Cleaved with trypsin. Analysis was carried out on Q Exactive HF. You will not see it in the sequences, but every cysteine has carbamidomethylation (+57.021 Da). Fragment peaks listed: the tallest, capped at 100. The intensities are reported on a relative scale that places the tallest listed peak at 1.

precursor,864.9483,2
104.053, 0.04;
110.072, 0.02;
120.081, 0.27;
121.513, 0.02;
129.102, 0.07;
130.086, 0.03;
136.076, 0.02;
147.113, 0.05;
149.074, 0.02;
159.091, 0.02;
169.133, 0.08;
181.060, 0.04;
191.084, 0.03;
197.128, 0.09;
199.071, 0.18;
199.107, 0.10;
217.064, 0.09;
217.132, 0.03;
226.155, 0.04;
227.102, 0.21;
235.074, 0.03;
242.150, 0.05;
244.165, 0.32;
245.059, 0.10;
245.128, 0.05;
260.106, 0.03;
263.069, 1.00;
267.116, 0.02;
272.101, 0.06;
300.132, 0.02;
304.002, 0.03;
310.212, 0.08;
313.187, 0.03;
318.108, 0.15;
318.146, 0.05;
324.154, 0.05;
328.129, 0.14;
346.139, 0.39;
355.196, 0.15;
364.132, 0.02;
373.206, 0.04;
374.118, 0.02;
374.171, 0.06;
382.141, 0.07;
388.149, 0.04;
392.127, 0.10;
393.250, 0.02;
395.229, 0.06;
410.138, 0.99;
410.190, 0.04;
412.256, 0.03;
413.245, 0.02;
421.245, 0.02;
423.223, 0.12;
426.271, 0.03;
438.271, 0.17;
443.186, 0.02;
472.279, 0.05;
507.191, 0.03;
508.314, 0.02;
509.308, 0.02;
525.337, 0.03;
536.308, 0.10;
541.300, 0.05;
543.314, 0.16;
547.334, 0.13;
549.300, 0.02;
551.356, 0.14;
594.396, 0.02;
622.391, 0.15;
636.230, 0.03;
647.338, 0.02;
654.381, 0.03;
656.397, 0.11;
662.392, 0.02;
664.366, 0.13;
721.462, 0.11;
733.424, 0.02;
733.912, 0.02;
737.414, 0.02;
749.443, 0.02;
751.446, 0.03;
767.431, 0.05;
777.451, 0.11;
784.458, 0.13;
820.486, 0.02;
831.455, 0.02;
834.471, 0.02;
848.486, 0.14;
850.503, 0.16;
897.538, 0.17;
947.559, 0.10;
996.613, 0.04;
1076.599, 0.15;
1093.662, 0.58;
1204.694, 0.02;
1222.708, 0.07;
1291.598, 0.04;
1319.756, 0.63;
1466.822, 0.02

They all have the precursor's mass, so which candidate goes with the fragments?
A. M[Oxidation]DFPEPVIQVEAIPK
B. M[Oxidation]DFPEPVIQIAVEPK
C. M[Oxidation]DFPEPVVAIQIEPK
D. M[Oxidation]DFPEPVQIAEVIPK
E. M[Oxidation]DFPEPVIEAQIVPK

B
Totals of matched b and y ions: 16 for A, 19 for B, 15 for C, 15 for D and 15 for E.

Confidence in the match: confident, 99%
Fragment matches: [(104.053, "immonium M"), (120.081, "immonium F"), (129.102, "y1-H2O+"), (130.086, "y1-NH3+"), (147.113, "y1+"), (169.133, "int(PV-CO)"), (197.128, "int(PV)"), (199.071, "b2-CH4SO+"), (199.107, "int(PE-CO)"), (217.132, "int(FP-CO)"), (226.155, "y2-H2O+"), (227.102, "int(PE)"), (235.074, "a2+"), (242.150, "int(IQ)"), (244.165, "y2+"), (245.059, "b2-H2O+"), (245.128, "int(FP)"), (263.069, "b2+"), (310.212, "int(PVI)"), (313.187, "int(QIA)"), (324.154, "int(PEP)"), (346.139, "b3-CH4SO+"), (355.196, "y3-H2O+"), (373.206, "y3+"), (374.171, "int(FPE)"), (382.141, "a3+"), (392.127, "b3-H2O+"), (410.138, "b3+"), (412.256, "int(QIAV)"), (423.223, "int(PEPV)"), (426.271, "int(IQIA)"), (438.271, "int(PVIQ)"), (472.279, "y4+"), (507.191, "b4+"), (536.308, "int(PEPVI)"), (543.314, "y5+"), (547.334, "y10++"), (551.356, "int(PVIQI)"), (622.391, "int(PVIQIA)"), (636.230, "b5+"), (656.397, "y6+"), (664.366, "int(PEPVIQ)"), (733.912, "y13++"), (767.431, "y7-NH3+"), (784.458, "y7+"), (897.538, "y8+"), (996.613, "y9+"), (1093.662, "y10+"), (1204.694, "y11-H2O+"), (1222.708, "y11+"), (1319.756, "y12+"), (1466.822, "y13+")]